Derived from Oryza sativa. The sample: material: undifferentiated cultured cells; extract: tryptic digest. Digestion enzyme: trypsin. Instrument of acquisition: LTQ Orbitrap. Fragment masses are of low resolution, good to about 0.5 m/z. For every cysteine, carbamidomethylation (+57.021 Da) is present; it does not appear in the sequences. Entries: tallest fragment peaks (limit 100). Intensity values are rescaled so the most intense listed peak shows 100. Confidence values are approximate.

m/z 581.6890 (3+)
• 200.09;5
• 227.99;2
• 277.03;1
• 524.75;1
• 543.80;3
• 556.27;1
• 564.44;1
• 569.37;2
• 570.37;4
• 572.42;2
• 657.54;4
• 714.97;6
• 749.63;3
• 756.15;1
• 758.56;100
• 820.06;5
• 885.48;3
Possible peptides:
1. NISDPLLGKPLHVIVK (confidence 90%)
Molecular formula: C81H139N21O21
Theoretical neutral mass: 1742.0454 Da
Mass error: -0.2 ppm
Observed mass: 1742.045 Da
Order taken from the database: N1-I2, P5-K16
Peak assignments:
- a2, 200.09
- y12²⁺, 657.54
- y13²⁺, 714.97
- y14²⁺, 758.56